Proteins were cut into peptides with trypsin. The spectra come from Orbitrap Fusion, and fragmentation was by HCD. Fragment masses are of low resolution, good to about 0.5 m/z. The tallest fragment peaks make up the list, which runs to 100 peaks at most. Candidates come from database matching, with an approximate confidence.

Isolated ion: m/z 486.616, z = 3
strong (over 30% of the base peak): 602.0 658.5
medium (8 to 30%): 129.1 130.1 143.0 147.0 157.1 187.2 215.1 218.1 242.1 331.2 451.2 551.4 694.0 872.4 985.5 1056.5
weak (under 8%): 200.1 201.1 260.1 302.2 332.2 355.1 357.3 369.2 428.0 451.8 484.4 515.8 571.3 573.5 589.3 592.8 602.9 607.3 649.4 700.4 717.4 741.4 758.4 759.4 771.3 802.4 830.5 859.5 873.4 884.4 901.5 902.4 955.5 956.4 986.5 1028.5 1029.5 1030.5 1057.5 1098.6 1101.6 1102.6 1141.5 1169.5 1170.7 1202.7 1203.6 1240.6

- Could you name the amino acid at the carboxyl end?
  The residue is lysine (K).

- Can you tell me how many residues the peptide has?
  Residues: 14.

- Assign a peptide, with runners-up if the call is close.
  1) AAITAEVRLSDLAK - near certain, 99%

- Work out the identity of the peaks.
  y(1) 147.0
y(2) 218.1
y(3) 331.2
y(7) 802.4
y(8) 901.5
y(8)(2+) 451.2
y(9) 1030.5
y(9)(2+) 515.8
y(10) 1101.6
y(10)(2+) 551.4
y(11) 1202.7
y(11)(2+) 602.0
y(12)(2+) 658.5
y(13)(2+) 694.0
b(2) 143.0
b(4) 357.3
b(12) 1240.6
y(1)-H2O 129.1
y(2)-H2O 200.1
y(8) M+1 902.4
y(10) M+1 1102.6
y(11) M+1 1203.6